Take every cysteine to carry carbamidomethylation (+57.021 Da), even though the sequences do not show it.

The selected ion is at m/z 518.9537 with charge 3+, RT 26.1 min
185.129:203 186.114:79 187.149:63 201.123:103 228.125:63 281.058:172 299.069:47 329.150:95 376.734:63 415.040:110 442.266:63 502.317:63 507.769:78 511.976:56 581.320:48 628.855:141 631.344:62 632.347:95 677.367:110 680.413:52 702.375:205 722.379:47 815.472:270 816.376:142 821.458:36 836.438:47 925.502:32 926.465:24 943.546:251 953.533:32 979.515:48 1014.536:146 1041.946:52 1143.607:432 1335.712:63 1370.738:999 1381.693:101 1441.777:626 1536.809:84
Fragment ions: 502.317: y(4)+, 631.344: y(5)+ +E, 702.375: y(6)+ +A, 815.472: y(7)+ +L, 943.546: y(8)+ +Q, 1014.536: y(9)+ +A, 507.769: y(9)++, 1143.607: y(10)+ +E, 628.855: y(11)++ +L, 1370.738: y(12)+ +N, 1441.777: y(13)+ +A, 185.129: b(2)+ +IA, 925.502: y(8)-H2O+, 677.367: y(12)-NH3++, 722.379: b(7)-H2O+, 836.438: b(8)-NH3+, 329.150: EAQ internal
Proposed sequence: IANLEAQLAEAQKR
Conf.: confident
Alternative assignments: n/a
Error: -8.5 ppm | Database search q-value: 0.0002 | Source protein: Protein GrpE (grpE, A6TCM1) | Observed mass: 1553.839 Da

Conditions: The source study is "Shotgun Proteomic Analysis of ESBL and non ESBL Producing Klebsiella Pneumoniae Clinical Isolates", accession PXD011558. The sample was prepared from Klebsiella pneumoniae subsp. pneumoniae KP5-1. Enzymatic digestion was performed using trypsin. Source instrument: TripleTOF 5600.